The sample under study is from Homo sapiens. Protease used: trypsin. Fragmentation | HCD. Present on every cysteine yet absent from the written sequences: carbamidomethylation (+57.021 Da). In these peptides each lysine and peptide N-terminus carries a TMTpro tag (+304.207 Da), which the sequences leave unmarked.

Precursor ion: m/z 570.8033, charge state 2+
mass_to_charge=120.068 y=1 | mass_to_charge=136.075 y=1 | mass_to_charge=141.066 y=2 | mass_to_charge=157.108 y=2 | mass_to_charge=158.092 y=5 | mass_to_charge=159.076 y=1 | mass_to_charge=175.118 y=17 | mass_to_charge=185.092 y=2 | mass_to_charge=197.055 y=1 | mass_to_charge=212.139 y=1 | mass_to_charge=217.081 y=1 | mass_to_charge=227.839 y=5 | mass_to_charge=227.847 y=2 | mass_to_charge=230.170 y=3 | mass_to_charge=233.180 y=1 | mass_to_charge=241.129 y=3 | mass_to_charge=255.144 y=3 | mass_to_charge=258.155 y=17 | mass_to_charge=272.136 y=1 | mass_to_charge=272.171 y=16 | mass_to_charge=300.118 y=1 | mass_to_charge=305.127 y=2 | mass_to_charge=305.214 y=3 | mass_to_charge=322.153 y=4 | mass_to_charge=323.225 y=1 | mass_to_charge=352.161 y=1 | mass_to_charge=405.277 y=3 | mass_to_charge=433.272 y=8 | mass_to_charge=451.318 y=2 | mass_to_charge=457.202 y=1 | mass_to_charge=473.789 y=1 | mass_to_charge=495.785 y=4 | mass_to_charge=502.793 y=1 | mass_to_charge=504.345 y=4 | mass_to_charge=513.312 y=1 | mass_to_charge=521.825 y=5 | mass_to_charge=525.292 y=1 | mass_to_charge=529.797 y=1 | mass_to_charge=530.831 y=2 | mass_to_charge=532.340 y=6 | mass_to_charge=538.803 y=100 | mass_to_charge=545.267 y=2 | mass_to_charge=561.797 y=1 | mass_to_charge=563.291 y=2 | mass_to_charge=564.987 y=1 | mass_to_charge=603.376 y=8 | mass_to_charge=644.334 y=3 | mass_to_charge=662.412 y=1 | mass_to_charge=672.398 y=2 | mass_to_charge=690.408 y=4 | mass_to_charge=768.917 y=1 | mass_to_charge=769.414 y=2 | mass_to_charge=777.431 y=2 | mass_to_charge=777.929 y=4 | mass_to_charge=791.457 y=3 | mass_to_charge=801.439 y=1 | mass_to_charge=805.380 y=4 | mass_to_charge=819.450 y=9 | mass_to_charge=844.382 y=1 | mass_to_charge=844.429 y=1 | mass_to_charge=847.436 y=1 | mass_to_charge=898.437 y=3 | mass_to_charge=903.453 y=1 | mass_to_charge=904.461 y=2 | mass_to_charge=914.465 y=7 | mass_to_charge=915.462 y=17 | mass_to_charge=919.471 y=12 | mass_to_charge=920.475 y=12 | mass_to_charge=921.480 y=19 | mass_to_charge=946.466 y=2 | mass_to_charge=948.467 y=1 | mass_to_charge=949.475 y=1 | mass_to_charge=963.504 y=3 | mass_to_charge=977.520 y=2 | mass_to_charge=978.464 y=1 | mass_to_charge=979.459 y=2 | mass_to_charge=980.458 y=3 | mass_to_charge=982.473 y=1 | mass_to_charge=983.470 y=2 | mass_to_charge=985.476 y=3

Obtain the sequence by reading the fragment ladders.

The neutral mass calculated from the precursor m/z 570.8033 and charge 2+ is 1139.592 Da.

b ions in order from the N-terminus, measured from a proton (1.007):
b1 433.272: +432.265 = Q with the terminal +304.21
b2 532.340: +99.068 = V
b3 603.376: +71.036 = A
b4 690.408: +87.032 = S
b5 819.450: +129.042 = E
Delta mass, final b ion to full peptide (MH+ minus water): 303.14 = perhaps M(+15.99) + R (order unknown)

These steps get as far as QVASE<303.14>, leaving the gaps open.

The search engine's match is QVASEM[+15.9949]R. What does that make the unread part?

303.14 = M[+15.9949]R (calculated 303.137)
The peptide's calculated mass is 1139.593 Da.

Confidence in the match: confident, 99%
Fragment ions:
157.108	y1-H2O
158.092	y1-NH3
175.118	y1
258.155	y2-CH4SO
305.127	y2-NH3
305.214	cleaved tag
322.153	y2
405.277	a1
433.272	b1
504.345	a2
532.340	b2
538.803	prec-CH4SO^2
545.267	y5-CH4SO
561.797	prec-H2O^2
603.376	b3
644.334	y6-CH4SO
662.412	a4
672.398	b4-H2O
690.408	b4
791.457	a5
801.439	b5-H2O
819.450	b5
948.467	b6-H2O